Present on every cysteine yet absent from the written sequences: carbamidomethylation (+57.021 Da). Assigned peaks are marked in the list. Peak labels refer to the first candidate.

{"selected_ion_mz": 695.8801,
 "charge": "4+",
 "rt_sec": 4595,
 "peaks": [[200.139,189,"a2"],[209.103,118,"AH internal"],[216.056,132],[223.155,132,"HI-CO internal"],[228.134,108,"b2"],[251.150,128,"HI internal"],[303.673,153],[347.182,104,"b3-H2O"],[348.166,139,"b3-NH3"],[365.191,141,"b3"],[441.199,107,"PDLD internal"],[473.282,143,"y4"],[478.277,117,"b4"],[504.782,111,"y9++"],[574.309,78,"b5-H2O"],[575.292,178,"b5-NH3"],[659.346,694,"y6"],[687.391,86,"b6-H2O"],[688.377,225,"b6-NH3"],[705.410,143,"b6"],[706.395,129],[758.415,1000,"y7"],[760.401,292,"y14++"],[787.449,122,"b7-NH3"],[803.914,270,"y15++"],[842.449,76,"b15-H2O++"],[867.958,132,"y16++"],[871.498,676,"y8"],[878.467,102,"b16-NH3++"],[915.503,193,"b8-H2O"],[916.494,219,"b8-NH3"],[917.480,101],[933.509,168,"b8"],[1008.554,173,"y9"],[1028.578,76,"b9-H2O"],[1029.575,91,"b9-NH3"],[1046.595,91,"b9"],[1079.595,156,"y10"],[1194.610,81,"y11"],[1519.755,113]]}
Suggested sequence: QVHINIVEIKSPDLDAHLVGENIAR, 0.99
Mods: none
Chemical formula: C122H202N36O38
Monoisotopic mass: 2779.4981 Da
Share of listed intensity explained: 92%
Taxon: Streptococcus mutans
Measured neutral mass: 2779.491 Da
Residues whose order the peaks leave open: Q1-V2, N5-I6, V7-E8, P12-L14, G20-E21, N22-R25

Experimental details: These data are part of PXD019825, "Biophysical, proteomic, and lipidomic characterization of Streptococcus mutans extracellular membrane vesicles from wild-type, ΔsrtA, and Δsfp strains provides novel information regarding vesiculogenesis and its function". Biological source: Streptococcus mutans serotype C. Experimental condition: material: cytoplasmic membrane; medium: Terleckyj defined medium; genotype: wild type. Digestion protease: trypsin. MS/MS acquired on Q Exactive HF.